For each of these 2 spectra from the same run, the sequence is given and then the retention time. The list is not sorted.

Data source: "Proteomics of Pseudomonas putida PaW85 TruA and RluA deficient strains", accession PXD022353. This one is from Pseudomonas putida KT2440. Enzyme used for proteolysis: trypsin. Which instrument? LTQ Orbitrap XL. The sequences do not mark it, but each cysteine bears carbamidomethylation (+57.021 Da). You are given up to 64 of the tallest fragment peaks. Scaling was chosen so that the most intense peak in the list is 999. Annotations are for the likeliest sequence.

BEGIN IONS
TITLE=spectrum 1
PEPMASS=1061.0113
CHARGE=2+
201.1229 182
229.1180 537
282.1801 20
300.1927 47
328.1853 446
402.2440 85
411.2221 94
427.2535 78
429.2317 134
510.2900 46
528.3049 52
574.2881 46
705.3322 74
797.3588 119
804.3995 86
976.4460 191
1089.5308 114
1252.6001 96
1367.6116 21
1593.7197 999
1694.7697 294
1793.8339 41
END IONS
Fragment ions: {"y3": 402.2440, "y5": 574.2881, "y6": 705.3322, "y7": 804.3995, "y9": 976.4460, "y10": 1089.5308, "y11": 1252.6001, "y12": 1367.6116, "y14": 1593.7197, "y14++": 797.3588, "y15": 1694.7697, "y16": 1793.8339, "b2": 229.1180, "b3": 328.1853, "b4": 427.2535, "b5": 528.3049, "b5-H2O": 510.2900, "a2": 201.1229, "a3": 300.1927, "internal-EVVT": 429.2317}
Putative peptide: VEVVTPEDYLGDVMGDLNR (firm, 99%)
Eluted at 243.4 min

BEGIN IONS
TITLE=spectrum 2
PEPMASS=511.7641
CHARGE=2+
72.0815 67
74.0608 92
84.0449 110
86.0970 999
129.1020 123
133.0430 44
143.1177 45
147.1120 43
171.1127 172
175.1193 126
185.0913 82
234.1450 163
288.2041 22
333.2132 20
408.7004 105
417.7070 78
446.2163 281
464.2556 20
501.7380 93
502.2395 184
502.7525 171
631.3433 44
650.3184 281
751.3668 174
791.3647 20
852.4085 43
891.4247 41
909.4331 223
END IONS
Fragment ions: {"y1": 147.1120, "y2": 234.1450, "y3": 333.2132, "y4": 464.2556, "y6": 650.3184, "y7": 751.3668, "y8": 852.4085, "y9": 909.4331, "b2": 171.1127, "y1-H2O": 129.1020, "y8-H2O++": 417.7070, "y9-H2O": 891.4247, "y9-H2O++": 446.2163, "a2": 143.1177, "parent-H2O++": 502.7525, "immonium V": 72.0815, "immonium T": 74.0608, "immonium E-H2O": 84.0449, "immonium L/I": 86.0970}
Putative peptide: LGTTGEMVSK (firm, 99%)
Eluted at 51.6 min